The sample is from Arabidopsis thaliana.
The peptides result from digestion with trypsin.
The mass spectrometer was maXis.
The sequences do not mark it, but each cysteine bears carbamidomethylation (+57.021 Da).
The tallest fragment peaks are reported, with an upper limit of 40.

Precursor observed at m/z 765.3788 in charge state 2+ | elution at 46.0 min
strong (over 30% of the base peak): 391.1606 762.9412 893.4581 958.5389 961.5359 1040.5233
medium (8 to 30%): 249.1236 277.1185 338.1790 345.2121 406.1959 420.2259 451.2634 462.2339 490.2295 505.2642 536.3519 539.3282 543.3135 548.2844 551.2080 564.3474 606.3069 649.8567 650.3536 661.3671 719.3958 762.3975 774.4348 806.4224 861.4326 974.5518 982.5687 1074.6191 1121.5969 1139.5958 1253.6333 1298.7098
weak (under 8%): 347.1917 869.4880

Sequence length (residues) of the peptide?
Residue count: 14.

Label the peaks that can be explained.
345.2121 is y(3), 606.3069 is y(6), 719.3958 is y(7), 806.4224 is y(8), 893.4581 is y(9), 1040.5233 is y(10), 1139.5958 is y(11), 1253.6333 is y(12), 277.1185 is b(2), 391.1606 is b(3), 490.2295 is b(4), 1121.5969 is y(11)-H2O, 249.1236 is a(2), 462.2339 is a(4)

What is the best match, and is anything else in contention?
FENVFSSISSSPTK
Match probability: 99%

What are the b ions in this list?
b2, b3 and b4.

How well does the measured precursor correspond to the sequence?
The m/z calculates to 765.3777, so the error is +1.4 ppm.

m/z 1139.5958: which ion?
Ion: y(11). m/z: 1139.5958. Corresponds to the last 11 residues (VFSSISSSPTK), charge 1+.